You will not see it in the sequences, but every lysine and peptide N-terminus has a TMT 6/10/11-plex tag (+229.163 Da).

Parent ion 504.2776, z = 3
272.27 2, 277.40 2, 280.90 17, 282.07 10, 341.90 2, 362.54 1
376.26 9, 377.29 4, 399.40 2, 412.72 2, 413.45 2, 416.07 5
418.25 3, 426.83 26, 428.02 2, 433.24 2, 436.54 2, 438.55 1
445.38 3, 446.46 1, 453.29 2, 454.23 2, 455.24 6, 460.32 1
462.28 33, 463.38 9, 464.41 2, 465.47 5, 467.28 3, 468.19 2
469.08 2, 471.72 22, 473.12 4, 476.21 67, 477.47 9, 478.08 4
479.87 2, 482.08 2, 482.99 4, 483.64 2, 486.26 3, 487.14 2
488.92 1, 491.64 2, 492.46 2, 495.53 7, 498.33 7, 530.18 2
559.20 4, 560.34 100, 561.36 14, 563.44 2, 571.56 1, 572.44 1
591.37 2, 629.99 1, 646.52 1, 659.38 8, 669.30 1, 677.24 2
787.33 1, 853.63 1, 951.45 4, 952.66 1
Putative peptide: RS(ph)GGGQVPSK [confident, 99%]
Modifications: phosphorylation on S2; Monoisotopic mass: 1509.8070 Da; Error: +2.6 ppm; Matched intensity: 61%
Interpreted peaks: y3++ (280.90), y1 (376.26), b6++ (426.83), y2-H2O (445.38), b2-H3PO4 (455.24), precursor-H3PO4+++ (471.72), b7++ (476.21), y8++ (479.87), y3 (560.34), y3 M+1 (561.36), y4 (659.38), b7 (951.45)

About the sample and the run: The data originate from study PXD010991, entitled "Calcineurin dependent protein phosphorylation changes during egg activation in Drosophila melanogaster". Derived from Drosophila melanogaster. The study examines how the calcium-activated phosphatase calcineurin regulates protein phosphorylation and abundance during egg stimulation in Drosophila. Mature oocytes and activated unfertilized eggs from control females and from females with germline calcineurin perturbation (CanB2 knockdown or constitutively active CnA) were compared by TMT10plex-labelled global proteomics and TiO2-enriched phosphoproteomics. The enzyme used for digestion was trypsin. Instrument = Orbitrap Fusion. Fragment tolerance: 0.5 m/z.